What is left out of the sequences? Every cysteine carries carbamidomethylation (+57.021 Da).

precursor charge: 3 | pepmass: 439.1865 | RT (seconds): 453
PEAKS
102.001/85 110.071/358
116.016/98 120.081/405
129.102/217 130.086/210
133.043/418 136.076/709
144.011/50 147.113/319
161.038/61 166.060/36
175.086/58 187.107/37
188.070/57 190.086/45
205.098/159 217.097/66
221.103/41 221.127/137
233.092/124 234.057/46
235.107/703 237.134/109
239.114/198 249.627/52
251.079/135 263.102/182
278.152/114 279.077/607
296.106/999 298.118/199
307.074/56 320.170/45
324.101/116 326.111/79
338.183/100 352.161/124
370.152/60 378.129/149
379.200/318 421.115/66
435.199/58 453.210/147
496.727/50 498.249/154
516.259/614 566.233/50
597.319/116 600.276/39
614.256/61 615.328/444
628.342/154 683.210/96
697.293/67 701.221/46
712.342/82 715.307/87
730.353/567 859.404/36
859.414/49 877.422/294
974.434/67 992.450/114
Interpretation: CYDFDVHTMK (confident)
Elemental formula: C57H82N14O18S2 | Precursor error: +0.3 ppm | Explained intensity: 77% | Cleavages seen: 8 of 9 | Residues the ladder does not order: C1-Y2
Marked peaks: 110.071 immonium H | 120.081 immonium F | 129.102 y1-H2O | 130.086 y1-NH3 | 133.043 a1 | 136.076 immonium Y | 147.113 y1 | 221.103 int HT-H2O | 235.107 int DF-CO | 237.134 int VH | 239.114 int HT | 249.627 y4-H2O++ | 263.102 int DF | 278.152 y2 | 296.106 a2 | 320.170 int VHT-H2O | 324.101 b2 | 338.183 int VHT | 352.161 int DVH | 370.152 int HTM | 378.129 int DFD | 379.200 y3 | 421.115 b3-H2O | 453.210 int DVHT | 496.727 y8++ | 498.249 y4-H2O | 516.259 y4 | 597.319 y5-H2O | 615.328 y5 | 683.210 b5-H2O | 701.221 b5 | 712.342 y6-H2O | 730.353 y6 | 859.414 y7-H2O | 877.422 y7 | 974.434 y8-H2O | 992.450 y8

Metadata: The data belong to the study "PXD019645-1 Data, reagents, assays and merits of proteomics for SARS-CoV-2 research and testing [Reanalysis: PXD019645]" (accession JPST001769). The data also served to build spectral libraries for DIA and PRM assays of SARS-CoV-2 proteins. Digestion protease: trypsin. The experiment used Orbitrap Fusion Lumos as its mass spectrometer.